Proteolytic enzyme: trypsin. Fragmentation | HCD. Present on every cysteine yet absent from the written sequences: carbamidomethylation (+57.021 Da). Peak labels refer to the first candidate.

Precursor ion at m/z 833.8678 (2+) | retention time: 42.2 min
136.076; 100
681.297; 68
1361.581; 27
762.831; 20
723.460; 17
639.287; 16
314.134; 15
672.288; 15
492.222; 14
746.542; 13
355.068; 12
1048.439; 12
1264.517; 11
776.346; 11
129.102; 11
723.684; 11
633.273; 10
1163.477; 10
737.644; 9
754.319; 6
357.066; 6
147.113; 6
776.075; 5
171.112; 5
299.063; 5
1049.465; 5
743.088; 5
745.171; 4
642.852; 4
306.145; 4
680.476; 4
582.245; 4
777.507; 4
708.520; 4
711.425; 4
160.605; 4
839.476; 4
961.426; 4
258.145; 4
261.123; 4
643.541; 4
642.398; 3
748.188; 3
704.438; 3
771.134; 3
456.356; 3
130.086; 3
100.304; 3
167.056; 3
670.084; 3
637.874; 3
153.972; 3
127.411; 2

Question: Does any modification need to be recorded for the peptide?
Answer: None.

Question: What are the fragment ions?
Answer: 147.113 (y1 +K); 492.222 (y4 +CGQ); 639.287 (y5 +F); 776.346 (y6 +H); 961.426 (y8 +QG); 1048.439 (y9 +S); 1163.477 (y10 +D); 582.245 (y10++); 1264.517 (y11 +T); 1361.581 (y12 +P); 681.297 (y12++); 762.831 (y13++ +Y); 306.145 (b3 +AAY); 129.102 (y1-H2O); 130.086 (y1-NH3); 258.145 (y2-NH3); 672.288 (y12-H2O++); 754.319 (y13-NH3++); 261.123 (int(YP)); 314.134 (int(PTD)); 136.076 (imm Y)

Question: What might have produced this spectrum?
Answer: AAYPTDSQGHFCGQK (0.99)

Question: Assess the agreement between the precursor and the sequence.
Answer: Expected m/z 833.8676; deviation +0.3 ppm.

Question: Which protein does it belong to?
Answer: Choline transporter-like protein 5 (SLC44A5, Q8NCS7), residues 68 to 82.